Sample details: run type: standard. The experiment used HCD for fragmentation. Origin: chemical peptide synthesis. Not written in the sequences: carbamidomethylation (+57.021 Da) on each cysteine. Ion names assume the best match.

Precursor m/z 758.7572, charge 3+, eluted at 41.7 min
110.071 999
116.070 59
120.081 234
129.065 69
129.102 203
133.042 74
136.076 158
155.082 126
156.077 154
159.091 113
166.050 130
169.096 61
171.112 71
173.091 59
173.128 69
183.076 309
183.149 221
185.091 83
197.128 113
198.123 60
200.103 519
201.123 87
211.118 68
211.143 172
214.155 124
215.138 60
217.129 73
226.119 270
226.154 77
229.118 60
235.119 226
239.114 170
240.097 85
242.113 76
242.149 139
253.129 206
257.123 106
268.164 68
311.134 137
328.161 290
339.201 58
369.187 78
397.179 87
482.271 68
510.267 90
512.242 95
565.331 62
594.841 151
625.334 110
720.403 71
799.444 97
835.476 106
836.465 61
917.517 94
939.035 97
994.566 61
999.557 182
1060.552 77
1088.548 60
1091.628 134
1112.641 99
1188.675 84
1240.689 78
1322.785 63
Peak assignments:
| m/z | ion |
|---|---|
| 116.070 | y1 +P |
| 253.129 | y2 +H |
| 512.242 | y5 +GTT |
| 625.334 | y6 +I |
| 835.476 | y8 +PI |
| 482.271 | y9++ +Q |
| 917.517 | y17++ |
| 200.103 | b2 +AQ |
| 328.161 | b3 +Q |
| 1240.689 | b11 |
| 720.403 | b13++ +AQ |
| 235.119 | y2-H2O |
| 183.076 | b2-NH3 |
| 311.134 | b3-NH3 |
| 510.267 | b5-H2O |
| 339.201 | int(QPI) |
| 110.071 | immonium H |
Sequence: AQQLSLQTLRTAQPIIGTTHP (0.99)
Modified residues: none; Formula: C99H168N30O31; Precursor error: +0.3 ppm; Cleavages seen: 10 of 20; Precursor neutral mass: 2273.250 Da